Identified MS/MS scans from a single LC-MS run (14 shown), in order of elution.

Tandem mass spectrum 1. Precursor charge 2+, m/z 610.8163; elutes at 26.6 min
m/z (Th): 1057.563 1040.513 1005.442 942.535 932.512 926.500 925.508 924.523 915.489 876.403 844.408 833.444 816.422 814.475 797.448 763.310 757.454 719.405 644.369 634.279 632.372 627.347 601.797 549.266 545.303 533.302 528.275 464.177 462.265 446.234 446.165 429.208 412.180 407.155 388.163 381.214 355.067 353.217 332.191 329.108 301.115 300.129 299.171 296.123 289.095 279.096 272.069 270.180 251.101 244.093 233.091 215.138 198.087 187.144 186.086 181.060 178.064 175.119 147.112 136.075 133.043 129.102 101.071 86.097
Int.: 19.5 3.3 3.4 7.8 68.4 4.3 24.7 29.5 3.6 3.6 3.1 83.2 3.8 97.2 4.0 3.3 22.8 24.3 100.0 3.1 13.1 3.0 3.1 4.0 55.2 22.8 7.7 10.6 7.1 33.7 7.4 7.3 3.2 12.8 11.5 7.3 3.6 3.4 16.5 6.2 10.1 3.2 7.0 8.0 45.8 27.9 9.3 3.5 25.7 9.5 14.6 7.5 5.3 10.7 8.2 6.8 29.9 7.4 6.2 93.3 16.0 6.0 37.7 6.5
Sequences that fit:
- YDQGIVVNGQK, 0.99
Modifications: none
Elemental formula: C53H85N15O18
Monoisotopic mass: 1219.6197 Da
Share of listed intensity explained: 58%
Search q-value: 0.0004
Fragment assignments:
147.112	y1
332.191	y3
446.234	y4
545.303	y5
644.369	y6
757.454	y7
814.475	y8
942.535	y9
1057.563	y10
279.096	b2
407.155	b3
464.177	b4
129.102	y1-H2O
429.208	y4-NH3
528.275	y5-NH3
627.347	y6-NH3
797.448	y8-NH3
925.508	y9-NH3
446.165	b4-H2O
251.101	a2
186.086	int(QG)
244.093	int(DQ)
270.180	int(GIV)
299.171	int(QGI)
300.129	int(NGQ)
301.115	int(DQG)
86.097	imm L/I
101.071	imm Q
136.075	imm Y

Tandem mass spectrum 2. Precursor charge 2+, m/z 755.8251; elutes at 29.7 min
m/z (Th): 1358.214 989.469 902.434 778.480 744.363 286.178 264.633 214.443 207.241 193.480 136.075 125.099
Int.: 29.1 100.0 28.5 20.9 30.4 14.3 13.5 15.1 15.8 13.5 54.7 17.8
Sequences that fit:
- YDNESSAYYATAR, 0.90
Modifications: none
Elemental formula: C65H91N17O25
Monoisotopic mass: 1509.6372 Da
Share of listed intensity explained: 60%
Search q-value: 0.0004
From protein: methylcrotonoyl-CoA carboxylase (GSPATT00016664001, A0DFN4)
Fragment assignments:
744.363	y6
902.434	y8
989.469	y9
136.075	imm Y

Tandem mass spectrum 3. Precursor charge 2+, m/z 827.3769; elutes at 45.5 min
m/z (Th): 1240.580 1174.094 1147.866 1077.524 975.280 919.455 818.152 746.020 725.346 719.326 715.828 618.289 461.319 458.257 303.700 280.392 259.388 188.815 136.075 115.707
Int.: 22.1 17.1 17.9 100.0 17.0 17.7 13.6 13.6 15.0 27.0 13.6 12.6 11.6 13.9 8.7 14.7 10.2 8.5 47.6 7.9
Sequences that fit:
- YSYYSATVTC[Carbamidomethyl]PDVK, 0.90
Modifications: carbamidomethylation on C10
Elemental formula: C74H108N16O25S
Monoisotopic mass: 1652.7392 Da
Share of listed intensity explained: 59%
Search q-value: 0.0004
From protein: EGF-like domain-containing protein (GSPATT00008532001, A0CMN6)
Fragment assignments:
458.257	y4
618.289	y5
719.326	y6
919.455	y8
1077.524	y10
1240.580	y11
136.075	imm Y

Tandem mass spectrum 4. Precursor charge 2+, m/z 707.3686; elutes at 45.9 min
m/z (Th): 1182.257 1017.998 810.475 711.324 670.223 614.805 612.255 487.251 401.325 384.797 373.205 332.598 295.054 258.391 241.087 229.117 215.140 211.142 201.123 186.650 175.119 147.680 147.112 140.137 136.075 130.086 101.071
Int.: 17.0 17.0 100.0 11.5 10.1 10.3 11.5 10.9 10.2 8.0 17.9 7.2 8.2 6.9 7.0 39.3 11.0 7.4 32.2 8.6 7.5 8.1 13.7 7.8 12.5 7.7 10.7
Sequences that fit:
- EVVEM[Oxidation]PLLNPEK, 0.90
Modifications: oxidation on M5
Elemental formula: C62H104N14O21S
Monoisotopic mass: 1412.7221 Da
Share of listed intensity explained: 55%
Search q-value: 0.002
Fragment assignments:
147.112	y1
373.205	y3
487.251	y4
810.475	y7
229.117	b2
130.086	y1-NH3
201.123	a2
211.142	int(PL)

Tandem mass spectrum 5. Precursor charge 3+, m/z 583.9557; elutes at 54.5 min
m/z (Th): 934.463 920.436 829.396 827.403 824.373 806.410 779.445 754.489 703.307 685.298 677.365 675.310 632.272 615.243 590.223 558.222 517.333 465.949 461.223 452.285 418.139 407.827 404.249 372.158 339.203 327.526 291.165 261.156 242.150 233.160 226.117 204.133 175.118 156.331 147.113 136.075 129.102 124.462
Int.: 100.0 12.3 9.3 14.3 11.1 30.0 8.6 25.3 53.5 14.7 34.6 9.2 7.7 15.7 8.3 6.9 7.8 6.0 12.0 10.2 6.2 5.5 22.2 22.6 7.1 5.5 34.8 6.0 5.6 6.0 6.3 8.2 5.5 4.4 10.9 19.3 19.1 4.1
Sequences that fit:
- QIM[Oxidation]ADGAIGAEC[Carbamidomethyl]IISGK, 0.99
Modifications: oxidation on M3 and carbamidomethylation on C12
Elemental formula: C72H124N20O26S2
Monoisotopic mass: 1748.8437 Da
Share of listed intensity explained: 69%
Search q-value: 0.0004
Fragment assignments:
147.113	y1
204.133	y2
291.165	y3
404.249	y4
517.333	y5
677.365	y6
806.410	y7
934.463	y9
242.150	b2
632.272	b6
703.307	b7
129.102	y1-H2O
372.158	b3-NH3
558.222	b5-NH3
615.243	b6-NH3
685.298	b7-H2O
675.310	a7
418.139	int(GAEC[Carbamidomethyl])

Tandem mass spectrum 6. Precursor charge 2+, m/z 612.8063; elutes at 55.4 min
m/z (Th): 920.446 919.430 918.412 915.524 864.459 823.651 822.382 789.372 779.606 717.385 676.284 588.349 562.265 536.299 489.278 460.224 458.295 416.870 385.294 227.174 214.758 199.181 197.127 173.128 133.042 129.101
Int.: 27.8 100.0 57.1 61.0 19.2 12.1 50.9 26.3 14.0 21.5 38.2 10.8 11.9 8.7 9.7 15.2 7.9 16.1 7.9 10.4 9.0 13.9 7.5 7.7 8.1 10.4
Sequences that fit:
- C[Carbamidomethyl]SLFEVSNIR, 0.90
Modifications: carbamidomethylation on C1
Elemental formula: C52H85N15O17S
Monoisotopic mass: 1223.5969 Da
Share of listed intensity explained: 12%
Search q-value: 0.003
From protein: Uncharacterized protein (GSPATT00005249001, A0BPN2)
Fragment assignments:
489.278	y4
588.349	y5
717.385	y6
864.459	y7
133.042	a1

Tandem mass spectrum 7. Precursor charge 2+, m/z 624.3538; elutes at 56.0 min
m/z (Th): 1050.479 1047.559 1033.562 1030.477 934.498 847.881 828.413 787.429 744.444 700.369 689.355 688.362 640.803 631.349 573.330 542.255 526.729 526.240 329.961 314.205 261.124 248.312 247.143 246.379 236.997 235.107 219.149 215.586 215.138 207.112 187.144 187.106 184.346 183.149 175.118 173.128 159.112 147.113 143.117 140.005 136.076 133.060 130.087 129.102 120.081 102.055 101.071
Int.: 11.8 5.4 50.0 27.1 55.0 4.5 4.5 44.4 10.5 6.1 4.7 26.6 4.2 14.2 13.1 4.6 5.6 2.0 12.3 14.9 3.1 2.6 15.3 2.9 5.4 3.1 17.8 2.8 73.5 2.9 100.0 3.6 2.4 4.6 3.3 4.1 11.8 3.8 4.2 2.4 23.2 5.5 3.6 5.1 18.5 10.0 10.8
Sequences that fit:
- TIVFVDANQLK, 0.99
Modifications: none
Elemental formula: C57H94N14O17
Monoisotopic mass: 1246.6921 Da
Share of listed intensity explained: 68%
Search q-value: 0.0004
Fragment assignments:
147.113	y1
573.330	y5
688.362	y6
787.429	y7
934.498	y8
1033.562	y9
215.138	b2
314.205	b3
129.102	y1-H2O
130.087	y1-NH3
187.144	a2
219.149	int(VF-CO)
247.143	int(VF)
101.071	imm Q
120.081	imm F

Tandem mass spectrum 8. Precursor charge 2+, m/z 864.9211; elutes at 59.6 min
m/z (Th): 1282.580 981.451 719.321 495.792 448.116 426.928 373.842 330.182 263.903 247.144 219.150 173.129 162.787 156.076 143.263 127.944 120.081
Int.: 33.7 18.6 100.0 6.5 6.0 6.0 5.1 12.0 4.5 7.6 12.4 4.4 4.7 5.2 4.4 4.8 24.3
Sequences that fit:
- FVTVSDVYVPTDDGSK, 0.90
Modifications: none
Elemental formula: C77H117N17O28
Monoisotopic mass: 1727.8254 Da
Share of listed intensity explained: 80%
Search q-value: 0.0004
Fragment assignments:
719.321	y7
981.451	y9
1282.580	y12
247.144	b2
330.182	b3-H2O
219.150	a2
120.081	imm F

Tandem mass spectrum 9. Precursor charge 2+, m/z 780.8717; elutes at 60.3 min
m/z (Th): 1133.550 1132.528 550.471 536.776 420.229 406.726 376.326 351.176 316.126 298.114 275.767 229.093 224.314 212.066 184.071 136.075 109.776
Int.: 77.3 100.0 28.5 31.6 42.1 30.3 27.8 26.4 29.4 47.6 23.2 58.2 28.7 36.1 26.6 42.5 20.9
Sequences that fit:
- NNSITDYGLYC[Carbamidomethyl]LK, 0.90
Modifications: carbamidomethylation on C11
Elemental formula: C68H105N17O23S
Monoisotopic mass: 1559.7290 Da
Share of listed intensity explained: 53%
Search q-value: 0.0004
From protein: UBC core domain-containing protein (GSPATT00031793001, A0BSP4)
Fragment assignments:
420.229	y3
1132.528	y9
229.093	b2
316.126	b3
212.066	b2-NH3
298.114	b3-H2O
136.075	imm Y

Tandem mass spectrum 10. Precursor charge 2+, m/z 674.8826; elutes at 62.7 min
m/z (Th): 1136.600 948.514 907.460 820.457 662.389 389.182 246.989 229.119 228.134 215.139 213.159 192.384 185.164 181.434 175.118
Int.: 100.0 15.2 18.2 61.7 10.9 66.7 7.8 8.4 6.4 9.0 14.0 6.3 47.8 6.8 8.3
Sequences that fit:
- VLSTQSALNFIR, 0.90
Modifications: none
Elemental formula: C60H101N17O18
Monoisotopic mass: 1347.7510 Da
Share of listed intensity explained: 68%
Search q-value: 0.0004
Fragment assignments:
175.118	y1
662.389	y5
820.457	y7
948.514	y8
1136.600	y10
213.159	b2
185.164	a2
228.134	int(LN)

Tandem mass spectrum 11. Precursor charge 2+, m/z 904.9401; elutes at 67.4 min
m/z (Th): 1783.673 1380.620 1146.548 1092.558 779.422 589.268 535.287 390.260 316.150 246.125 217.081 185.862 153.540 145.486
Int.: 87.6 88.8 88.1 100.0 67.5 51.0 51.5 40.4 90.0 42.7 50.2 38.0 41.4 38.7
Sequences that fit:
- TDVLC[Carbamidomethyl]QSLVEEGFSPK, 0.90
Modifications: carbamidomethylation on C5
Elemental formula: C78H125N19O28S
Monoisotopic mass: 1807.8662 Da
Share of listed intensity explained: 39%
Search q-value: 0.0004
Fragment assignments:
535.287	y5
1092.558	y10
217.081	b2
316.150	b3
589.268	b5

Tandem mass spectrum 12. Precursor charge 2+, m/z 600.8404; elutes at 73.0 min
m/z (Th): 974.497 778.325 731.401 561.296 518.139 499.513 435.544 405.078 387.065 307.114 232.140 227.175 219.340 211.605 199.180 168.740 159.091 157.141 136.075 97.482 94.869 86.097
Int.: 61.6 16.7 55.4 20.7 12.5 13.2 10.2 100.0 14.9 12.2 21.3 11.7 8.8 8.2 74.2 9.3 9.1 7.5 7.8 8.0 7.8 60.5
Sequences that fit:
- LIGWGIITDGR, 0.90
Modifications: none
Elemental formula: C55H89N15O15
Monoisotopic mass: 1199.6663 Da
Share of listed intensity explained: 57%
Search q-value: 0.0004
Fragment assignments:
232.140	y2
561.296	y5
731.401	y7
974.497	y9
227.175	b2
199.180	a2
86.097	imm L/I
159.091	imm W

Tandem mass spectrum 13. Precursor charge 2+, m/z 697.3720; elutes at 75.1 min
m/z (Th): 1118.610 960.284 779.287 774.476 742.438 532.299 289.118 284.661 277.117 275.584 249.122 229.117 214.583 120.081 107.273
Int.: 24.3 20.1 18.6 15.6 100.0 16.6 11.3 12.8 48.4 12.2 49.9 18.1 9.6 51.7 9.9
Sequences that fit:
- FEVEFPLSGQLK, 0.90
Modifications: none
Elemental formula: C66H100N14O19
Monoisotopic mass: 1392.7289 Da
Share of listed intensity explained: 68%
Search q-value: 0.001
From protein: Uncharacterized protein (GSPATT00010372001, A0CTM1)
Fragment assignments:
532.299	y5
742.438	y7
277.117	b2
249.122	a2
229.117	int(EV)
120.081	imm F

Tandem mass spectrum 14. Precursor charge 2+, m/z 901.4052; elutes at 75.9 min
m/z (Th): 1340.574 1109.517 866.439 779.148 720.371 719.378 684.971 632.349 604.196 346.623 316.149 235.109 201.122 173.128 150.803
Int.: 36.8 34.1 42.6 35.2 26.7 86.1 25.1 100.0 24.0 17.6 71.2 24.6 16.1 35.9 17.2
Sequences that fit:
- SLDFDDENFSPVFNR, 0.90
Modifications: none
Elemental formula: C80H112N20O28
Monoisotopic mass: 1800.7955 Da
Share of listed intensity explained: 65%
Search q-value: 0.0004
Fragment assignments:
632.349	y5
719.378	y6
866.439	y7
1109.517	y9
201.122	b2
316.149	b3
173.128	a2

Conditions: The sample material stems from Paramecium tetraurelia. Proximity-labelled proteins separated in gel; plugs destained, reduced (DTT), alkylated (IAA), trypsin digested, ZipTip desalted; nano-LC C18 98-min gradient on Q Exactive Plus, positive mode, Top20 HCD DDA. Digestion protease: trypsin.